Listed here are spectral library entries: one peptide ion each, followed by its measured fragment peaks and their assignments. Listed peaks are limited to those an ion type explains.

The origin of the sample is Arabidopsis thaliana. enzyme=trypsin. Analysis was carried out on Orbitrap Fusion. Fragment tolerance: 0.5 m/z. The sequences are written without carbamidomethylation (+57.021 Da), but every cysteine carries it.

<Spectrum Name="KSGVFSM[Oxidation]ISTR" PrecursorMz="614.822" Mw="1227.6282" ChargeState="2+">
<productMz>355.3 363.3 372.2 491.3 501.4 519.5 605.9 710.3 711.4 857.5 858.4 956.4 1013.6 1036.6 1082.6 1100.5 1101.6</productMz>
<int>0.047 0.055 0.063 0.061 0.041 0.045 1.000 0.161 0.069 0.418 0.127 0.062 0.124 0.121 0.051 0.540 0.253</int>
<ann>"b4-NH3" "y3" "b4" "a5" "b5-H2O" "b5" "p-H2O++" "y6" "y6 isotope" "y7" "y7 isotope" "y8" "y9" "b10-H2O" "y10-H2O" "y10" "y10 isotope"</ann>
</Spectrum>
ID confidence: almost certain, 99%

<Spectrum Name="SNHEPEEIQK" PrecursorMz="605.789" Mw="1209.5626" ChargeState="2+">
<productMz>321.0 450.2 505.2 597.2 694.5 725.5 743.5 872.7</productMz>
<int>0.285 0.095 0.470 0.625 0.092 0.144 1.000 0.448</int>
<ann>"b3-H2O" "b4-H2O" "y8++" "p-H2O++" "b6" "y6-H2O" "y6" "y7"</ann>
</Spectrum>
ID confidence: almost certain, 99%

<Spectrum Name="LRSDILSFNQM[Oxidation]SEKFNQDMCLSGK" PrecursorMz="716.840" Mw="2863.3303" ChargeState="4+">
<productMz>291.2 404.2 472.3 585.5 586.3 698.5 767.6 785.6 786.4 810.4 846.1 915.5 932.7 1052.5</productMz>
<int>0.230 0.325 0.428 1.000 0.367 0.607 0.283 0.820 0.433 0.322 0.379 0.273 0.324 0.364</int>
<ann>"y3" "y4" "b4" "b5" "b5 isotope" "b6" "b7-H2O" "b7" "b7 isotope" "y7" "y14++" "b8-NH3" "b8" "y9"</ann>
</Spectrum>
ID confidence: almost certain, 98%